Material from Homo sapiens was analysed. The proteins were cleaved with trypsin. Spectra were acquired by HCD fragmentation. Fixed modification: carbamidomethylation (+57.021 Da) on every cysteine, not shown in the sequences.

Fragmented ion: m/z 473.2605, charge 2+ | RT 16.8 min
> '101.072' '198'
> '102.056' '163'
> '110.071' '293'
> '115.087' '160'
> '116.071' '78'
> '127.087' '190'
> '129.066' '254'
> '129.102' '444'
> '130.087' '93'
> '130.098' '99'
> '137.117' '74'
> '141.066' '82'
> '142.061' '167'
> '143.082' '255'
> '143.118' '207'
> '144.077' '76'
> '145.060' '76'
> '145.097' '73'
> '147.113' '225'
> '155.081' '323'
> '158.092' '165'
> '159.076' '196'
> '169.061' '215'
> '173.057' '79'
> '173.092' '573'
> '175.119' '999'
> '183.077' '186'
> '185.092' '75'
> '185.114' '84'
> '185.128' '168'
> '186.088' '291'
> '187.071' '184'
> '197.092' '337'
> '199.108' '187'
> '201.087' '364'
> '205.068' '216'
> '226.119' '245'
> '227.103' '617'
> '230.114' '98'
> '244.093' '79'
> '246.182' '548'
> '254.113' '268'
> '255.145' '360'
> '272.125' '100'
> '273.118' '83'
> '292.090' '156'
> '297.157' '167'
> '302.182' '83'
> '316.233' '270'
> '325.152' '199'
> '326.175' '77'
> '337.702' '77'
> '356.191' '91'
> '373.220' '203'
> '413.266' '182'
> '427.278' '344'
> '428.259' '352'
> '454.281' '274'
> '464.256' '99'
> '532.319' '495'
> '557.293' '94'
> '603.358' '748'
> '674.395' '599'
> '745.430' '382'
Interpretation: EAAAATQKR
Estimated probability: 0.80
Could also be: n/a
Measured neutral mass: 944.506 Da
Ions assigned:
101.072,immonium Q
102.056,a1
158.092,y1-NH3
173.092,a2
175.119,y1
183.077,b2-H2O
201.087,b2
254.113,b3-H2O
272.125,b3
302.182,y5^2
325.152,b4-H2O
337.702,y6^2
373.220,y7^2
464.256,precursor-H2O^2
532.319,y4
603.358,y5
674.395,y6
745.430,y7